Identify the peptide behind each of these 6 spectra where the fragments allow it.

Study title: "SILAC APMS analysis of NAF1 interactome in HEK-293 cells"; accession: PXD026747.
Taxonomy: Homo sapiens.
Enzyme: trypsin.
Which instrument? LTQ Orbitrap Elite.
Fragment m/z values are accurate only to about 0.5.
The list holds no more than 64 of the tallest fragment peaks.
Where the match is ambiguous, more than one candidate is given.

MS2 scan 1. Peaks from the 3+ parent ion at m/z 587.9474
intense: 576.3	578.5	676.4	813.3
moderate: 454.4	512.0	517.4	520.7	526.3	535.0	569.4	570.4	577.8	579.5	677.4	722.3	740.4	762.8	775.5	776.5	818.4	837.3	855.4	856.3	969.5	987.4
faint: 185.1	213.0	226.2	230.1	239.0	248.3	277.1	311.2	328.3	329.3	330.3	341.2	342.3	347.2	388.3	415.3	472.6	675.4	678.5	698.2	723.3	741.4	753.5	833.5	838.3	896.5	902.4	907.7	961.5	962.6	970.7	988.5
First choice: HTENEEDK[Label:2H(4)]VSSSSFR[Label:13C(6)]
Probability: 99%
Alternative assignments: -
Precursor error: -0.4 ppm
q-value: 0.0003
Protein's organism: Homo sapiens
Order not shown by the fragments: E3-E5, S13-R15
Marked peaks: [(239.0, "b2"), (415.3, "y3"), (454.4, "y8++"), (512.0, "y9++"), (535.0, "b9-H2O++"), (576.3, "y10++"), (578.5, "b10-H2O++"), (676.4, "y6"), (677.4, "y6 isotope"), (722.3, "b6-H2O"), (740.4, "b6"), (741.4, "b6 isotope"), (753.5, "y13-H2O++"), (762.8, "y13++"), (775.5, "y7"), (776.5, "y7 isotope"), (813.3, "y14++"), (837.3, "b7-H2O"), (855.4, "b7"), (856.3, "b7 isotope"), (969.5, "b8-H2O"), (970.7, "b8-H2O isotope"), (987.4, "b8"), (988.5, "b8 isotope")]

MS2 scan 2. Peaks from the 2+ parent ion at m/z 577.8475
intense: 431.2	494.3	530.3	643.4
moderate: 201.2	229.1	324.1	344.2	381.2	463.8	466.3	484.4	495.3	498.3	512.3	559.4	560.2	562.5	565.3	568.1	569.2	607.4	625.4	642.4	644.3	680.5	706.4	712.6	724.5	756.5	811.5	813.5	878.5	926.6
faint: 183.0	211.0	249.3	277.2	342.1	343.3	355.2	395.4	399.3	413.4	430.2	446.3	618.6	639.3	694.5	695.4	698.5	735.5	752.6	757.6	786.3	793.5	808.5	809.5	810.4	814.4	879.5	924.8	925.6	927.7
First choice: EVLGILVSYR[Label:13C(6)]
Probability: 99%
Alternative assignments: -
Precursor error: +0.2 ppm
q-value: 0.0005
Protein's organism: Homo sapiens
Order not shown by the fragments: E1-V2, Y9-R10
Marked peaks: [(201.2, "a2"), (211.0, "b2-H2O"), (229.1, "b2"), (342.1, "b3"), (344.2, "y2"), (381.2, "b4-H2O"), (399.3, "b4"), (431.2, "y3"), (463.8, "y8++"), (494.3, "b5-H2O"), (495.3, "b5-H2O isotope"), (512.3, "b5"), (530.3, "y4"), (607.4, "b6-H2O"), (625.4, "b6"), (643.4, "y5"), (644.3, "y5 isotope"), (706.4, "b7-H2O"), (724.5, "b7"), (756.5, "y6"), (757.6, "y6 isotope"), (793.5, "b8-H2O"), (811.5, "b8"), (813.5, "y7"), (814.4, "y7 isotope"), (926.6, "y8"), (927.7, "y8 isotope")]

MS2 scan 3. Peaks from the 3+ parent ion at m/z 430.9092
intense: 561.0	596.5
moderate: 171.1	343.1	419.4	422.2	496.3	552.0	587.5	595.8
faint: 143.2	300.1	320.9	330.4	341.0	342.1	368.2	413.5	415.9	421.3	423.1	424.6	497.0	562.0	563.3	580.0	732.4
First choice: VAEIEHAEK[Label:2H(4)]EK[Label:2H(4)]
Probability: 75%
Alternative assignments: -
Marked peaks: [(143.2, "a2"), (171.1, "b2"), (300.1, "b3"), (413.5, "b4"), (496.3, "y8++"), (552.0, "y9-H2O++"), (561.0, "y9++"), (596.5, "y10++")]

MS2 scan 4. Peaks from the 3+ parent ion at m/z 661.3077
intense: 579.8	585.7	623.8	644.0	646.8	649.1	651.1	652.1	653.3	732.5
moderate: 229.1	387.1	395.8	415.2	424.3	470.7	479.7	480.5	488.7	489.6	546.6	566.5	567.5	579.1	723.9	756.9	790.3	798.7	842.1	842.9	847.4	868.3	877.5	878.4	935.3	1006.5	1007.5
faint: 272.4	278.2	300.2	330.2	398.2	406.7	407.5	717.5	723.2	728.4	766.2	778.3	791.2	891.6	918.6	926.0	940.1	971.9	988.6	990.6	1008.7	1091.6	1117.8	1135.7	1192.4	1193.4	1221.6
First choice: IDASK[Label:2H(4)]NEEDEGHSNSSPR[Label:13C(6)]
Probability: 99%
Alternative assignments: -
Precursor error: -0.3 ppm
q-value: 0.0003
Protein's organism: Homo sapiens
Order not shown by the fragments: N6-E8, N14-S16, P17-R18
Marked peaks: [(229.1, "b2"), (278.2, "y2"), (300.2, "b3"), (395.8, "y7++"), (424.3, "y8++"), (479.7, "y9-H2O++"), (488.7, "y9++ or y13+++"), (546.6, "y10++"), (566.5, "y5"), (567.5, "y5 isotope"), (585.7, "y16+++"), (623.8, "y17+++"), (653.3, "y6"), (732.5, "y13++"), (756.9, "b14-H2O++"), (790.3, "y7"), (791.2, "y7 isotope"), (798.7, "y14++"), (842.1, "y15++"), (847.4, "y8"), (877.5, "y16++"), (891.6, "b8"), (926.0, "y17-H2O++"), (935.3, "y17++"), (988.6, "b9-H2O"), (1006.5, "b9"), (1007.5, "b9 isotope"), (1091.6, "y10"), (1135.7, "b10"), (1192.4, "b11"), (1193.4, "b11 isotope")]

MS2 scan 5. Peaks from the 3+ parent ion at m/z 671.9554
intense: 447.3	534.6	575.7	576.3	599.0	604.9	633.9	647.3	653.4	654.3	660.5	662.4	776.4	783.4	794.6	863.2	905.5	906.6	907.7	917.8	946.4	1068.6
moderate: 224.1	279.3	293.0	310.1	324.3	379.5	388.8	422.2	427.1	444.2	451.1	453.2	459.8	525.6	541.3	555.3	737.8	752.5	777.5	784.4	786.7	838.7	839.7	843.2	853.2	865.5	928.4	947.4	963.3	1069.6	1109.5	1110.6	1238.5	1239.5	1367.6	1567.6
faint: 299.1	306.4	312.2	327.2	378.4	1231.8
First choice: DSSHNELYYEEAEHER[Label:13C(6)]
Probability: 99%
Alternative assignments: -
Precursor error: +0.0 ppm
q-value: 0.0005
Protein's organism: Homo sapiens
Order not shown by the fragments: E6-L7
Marked peaks: [(224.1, "y3++"), (310.1, "y2"), (324.3, "y5++"), (388.8, "y6++"), (427.1, "b4"), (447.3, "y3"), (453.2, "y7++"), (534.6, "y8++"), (541.3, "b5"), (555.3, "b9++"), (575.7, "y13+++"), (576.3, "y4"), (604.9, "y14+++"), (633.9, "y15+++"), (647.3, "y5"), (737.8, "y11++"), (776.4, "y6"), (777.5, "y6 isotope"), (783.4, "b7"), (794.6, "y12++"), (853.2, "b14++"), (863.2, "y13++"), (905.5, "y7"), (917.8, "b15++"), (928.4, "b8-H2O"), (946.4, "b8"), (947.4, "b8 isotope"), (1068.6, "y8"), (1069.6, "y8 isotope"), (1109.5, "b9"), (1110.6, "b9 isotope"), (1238.5, "b10"), (1367.6, "b11"), (1567.6, "b13")]

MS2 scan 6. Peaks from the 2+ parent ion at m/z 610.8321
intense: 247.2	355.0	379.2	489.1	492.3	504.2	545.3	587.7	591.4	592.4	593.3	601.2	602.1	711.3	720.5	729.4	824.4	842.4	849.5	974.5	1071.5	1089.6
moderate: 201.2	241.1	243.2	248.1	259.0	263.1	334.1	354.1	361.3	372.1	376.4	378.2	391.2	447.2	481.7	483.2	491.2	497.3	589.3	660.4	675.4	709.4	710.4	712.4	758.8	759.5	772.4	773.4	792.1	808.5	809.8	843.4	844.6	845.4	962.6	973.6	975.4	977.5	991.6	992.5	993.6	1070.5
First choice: EELEEVIK[Label:2H(4)]DI
Probability: 99%
Alternative assignments: -
Precursor error: +0.9 ppm
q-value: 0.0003
Protein's organism: Homo sapiens
Order not shown by the fragments: none
Marked peaks: [(241.1, "b2-H2O"), (247.2, "y2"), (259.0, "b2"), (354.1, "b3-H2O"), (372.1, "b3"), (379.2, "y3"), (483.2, "b4-H2O"), (492.3, "y4"), (545.3, "b9++"), (591.4, "y5"), (711.3, "b6-H2O"), (712.4, "b6-H2O isotope"), (720.5, "y6"), (729.4, "b6"), (824.4, "b7-H2O"), (842.4, "b7"), (843.4, "b7 isotope"), (849.5, "y7"), (962.6, "y8"), (974.5, "b8"), (975.4, "b8 isotope"), (1071.5, "b9-H2O"), (1089.6, "b9")]